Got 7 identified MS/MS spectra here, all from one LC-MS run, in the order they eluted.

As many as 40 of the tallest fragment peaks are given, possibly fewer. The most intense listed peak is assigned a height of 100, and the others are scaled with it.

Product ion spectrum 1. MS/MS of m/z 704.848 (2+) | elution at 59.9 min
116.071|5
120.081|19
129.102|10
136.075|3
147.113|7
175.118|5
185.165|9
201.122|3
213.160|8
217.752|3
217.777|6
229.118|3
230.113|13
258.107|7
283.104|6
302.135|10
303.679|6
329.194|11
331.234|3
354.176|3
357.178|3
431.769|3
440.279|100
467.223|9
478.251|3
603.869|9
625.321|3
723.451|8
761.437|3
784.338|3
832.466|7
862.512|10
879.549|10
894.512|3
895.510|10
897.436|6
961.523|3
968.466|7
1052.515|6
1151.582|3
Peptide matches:
#1 QEVNELSRYDR, very likely, 90%
Mods: none
Matched intensity: 11%
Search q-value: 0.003
Protein's organism: Streptococcus mutans
Observed mass: 1407.681 Da
Order not fixed by the main ion series: Q1-E2, N4-D10
Fragment matches:
136.075 → immonium Y
175.118 → y1+
230.113 → a2+
258.107 → b2+
357.178 → b3+
1052.515 → y8+
1151.582 → y9+

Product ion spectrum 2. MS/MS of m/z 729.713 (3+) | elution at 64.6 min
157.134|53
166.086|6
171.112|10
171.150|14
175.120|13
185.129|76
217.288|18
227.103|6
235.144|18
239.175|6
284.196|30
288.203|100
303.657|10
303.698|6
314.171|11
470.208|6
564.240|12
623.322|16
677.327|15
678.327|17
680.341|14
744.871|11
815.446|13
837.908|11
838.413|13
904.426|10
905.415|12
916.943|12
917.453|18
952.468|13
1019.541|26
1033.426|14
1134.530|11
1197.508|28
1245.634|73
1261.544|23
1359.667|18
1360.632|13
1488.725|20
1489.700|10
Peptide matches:
#1 ALVAGTSVENPEGFHFKDLR, near certain, 99%
Mods: none
Matched intensity: 68%
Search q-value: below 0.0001
Protein's organism: Streptococcus mutans
Observed mass: 2186.117 Da
Order not fixed by the main ion series: A1-L2, G5-T6, S7-V8, P11-E12, G13-F14, H15-D18
Fragment matches:
157.134 → a2+
171.112 → int(VA)
175.120 → y1+
185.129 → b2+
227.103 → int(PE)
284.196 → b3+
288.203 → y2+
623.322 → y10++
680.341 → y11++
744.871 → y12++
815.446 → y6+
837.908 → y14++
838.413 → y14++ isotope
916.943 → y16++
917.453 → y16++ isotope
952.468 → y17++
1019.541 → y8+
1245.634 → y10+
1359.667 → y11+
1488.725 → y12+
Further peaks fit a co-eluting peptide: VVDIDADYVC(cam)YK [z=2] - b3+ 314.171, y3+ 470.208, y8+ 1033.426, y10+ 1261.544

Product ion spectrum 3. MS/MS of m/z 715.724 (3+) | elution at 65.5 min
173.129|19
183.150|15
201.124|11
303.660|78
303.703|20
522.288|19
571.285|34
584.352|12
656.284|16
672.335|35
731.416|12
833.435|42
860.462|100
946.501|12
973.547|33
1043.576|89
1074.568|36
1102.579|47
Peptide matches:
#1 SRVQIFELEPLSNEDIKK, very likely, 90%
Mods: none
Matched intensity: 63%
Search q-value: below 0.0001
Observed mass: 2144.150 Da
Order not fixed by the main ion series: S1-I5, P10-L11, S12-K18
Fragment matches:
173.129 → int(LS-CO)
201.124 → int(LS)
522.288 → y9++
584.352 → b5+
656.284 → int(PLSNED)
731.416 → b6+
833.435 → y7+
860.462 → b7+
973.547 → b8+
1043.576 → y9+
1102.579 → b9+

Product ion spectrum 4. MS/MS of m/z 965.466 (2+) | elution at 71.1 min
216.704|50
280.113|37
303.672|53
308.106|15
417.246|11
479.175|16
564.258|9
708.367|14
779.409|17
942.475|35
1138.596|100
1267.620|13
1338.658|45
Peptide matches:
#1 C(cam)FNGIAEPVYAYQGGGVK, near certain, 99%
Mods: carbamidomethylation on C1
Matched intensity: 73%
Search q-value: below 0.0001
Protein's organism: Streptococcus mutans
Observed mass: 1928.917 Da
Order not fixed by the main ion series: C1-F2, N3-G4, P8-V9, Y12-Q13, G14-K18
Fragment matches:
280.113 → a2+
308.106 → b2+
417.246 → y5+
479.175 → b4+
708.367 → y7+
779.409 → y8+
942.475 → y9+
1138.596 → y11+
1267.620 → y12+
1338.658 → y13+

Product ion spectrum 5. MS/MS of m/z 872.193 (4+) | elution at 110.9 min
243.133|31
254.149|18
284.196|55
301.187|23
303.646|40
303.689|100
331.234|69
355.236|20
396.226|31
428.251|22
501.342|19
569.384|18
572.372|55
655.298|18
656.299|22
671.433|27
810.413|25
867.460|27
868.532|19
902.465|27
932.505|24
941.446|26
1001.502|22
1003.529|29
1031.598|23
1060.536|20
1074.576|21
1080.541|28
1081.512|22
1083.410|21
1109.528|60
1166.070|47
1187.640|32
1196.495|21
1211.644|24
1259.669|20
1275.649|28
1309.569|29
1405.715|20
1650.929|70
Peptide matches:
#1 ILEQADVQHC(cam)DIFIAITDKDEVNM(ox)VAAVLAK, very likely, 90%
Mods: carbamidomethylation on C10 and oxidation on M24
Matched intensity: 34%
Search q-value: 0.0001
Protein's organism: Streptococcus mutans
Observed mass: 3484.743 Da
Order not fixed by the main ion series: I1-Q4, A5-D11, I12-I14, A15-I16, T17-K19, D20-E21, N23-M24, A27-V28, L29-K31
Fragment matches:
284.196 → int(AVL)
331.234 → y3+
501.342 → y5+
572.372 → y6+
655.298 → b11++
671.433 → y7+
810.413 → y15++
902.465 → y17++
932.505 → y9+
1001.502 → y27+++
1031.598 → y10+
1275.649 → y12+
1309.569 → b11+

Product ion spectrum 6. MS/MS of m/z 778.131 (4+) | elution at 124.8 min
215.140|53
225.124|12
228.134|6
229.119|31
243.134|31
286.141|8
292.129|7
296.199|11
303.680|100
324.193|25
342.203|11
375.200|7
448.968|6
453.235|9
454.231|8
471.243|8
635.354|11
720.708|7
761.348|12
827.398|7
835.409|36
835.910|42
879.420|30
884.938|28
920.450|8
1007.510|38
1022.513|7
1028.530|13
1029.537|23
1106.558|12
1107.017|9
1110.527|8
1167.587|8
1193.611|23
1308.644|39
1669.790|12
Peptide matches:
#1 ELVELQDASNGNAVDFVDSVKEDIFAER, very likely, 90%
Mods: none
Matched intensity: 66%
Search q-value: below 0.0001
Protein's organism: Streptococcus mutans
Observed mass: 3108.495 Da
Order not fixed by the main ion series: E1-L2, L5-D7, A8-N12, D15-V17, S19-V20, E22-D23, I24-F25, A26-R28
Fragment matches:
215.140 → a2+
225.124 → b2-H2O+
229.119 → int(VE)
243.134 → b2+
286.141 → int(AVD)
324.193 → b3-H2O+
342.203 → b3+
375.200 → y3+
453.235 → b4-H2O+
471.243 → b4+
635.354 → y5+
827.398 → b7+
835.409 → y14++
835.910 → y14++ isotope
879.420 → y7+
884.938 → y15++
920.450 → y16++
1007.510 → y8+
1193.611 → y10+
1308.644 → y11+
1669.790 → y14+

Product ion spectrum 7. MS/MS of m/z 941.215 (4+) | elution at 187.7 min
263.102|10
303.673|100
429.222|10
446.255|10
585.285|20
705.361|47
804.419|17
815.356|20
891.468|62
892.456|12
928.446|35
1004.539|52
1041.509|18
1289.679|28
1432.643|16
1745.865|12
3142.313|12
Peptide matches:
#1 GLAM(ox)DPDVLLFDEPTSALDPEMVGEVLSVMQDLAK, very likely, 90%
Mods: oxidation on M4
Matched intensity: 72%
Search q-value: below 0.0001
Protein's organism: Streptococcus mutans
Observed mass: 3760.831 Da
Order not fixed by the main ion series: G1-V8, F11-E13, P14-D19, P20-V23, G24-V26, M30-Q31, D32-K35
Fragment matches:
263.102 → int(FD)
446.255 → y4+
585.285 → int(PTSALD)
705.361 → y6+
804.419 → y7+
815.356 → b8+
891.468 → y8+
928.446 → b9+
1004.539 → y9+
1041.509 → b10+
1289.679 → y12+
1432.643 → b13+
1745.865 → y16+

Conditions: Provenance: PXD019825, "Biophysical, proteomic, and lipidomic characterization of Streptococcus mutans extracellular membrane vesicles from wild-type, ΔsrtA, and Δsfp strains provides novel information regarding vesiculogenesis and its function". The sample under study is from Streptococcus mutans serotype C. The sample: material: cytoplasmic membrane; medium: Terleckyj defined medium; genotype: wild type. Enzymatic digestion was performed using trypsin. Acquisition instrument: Q Exactive HF.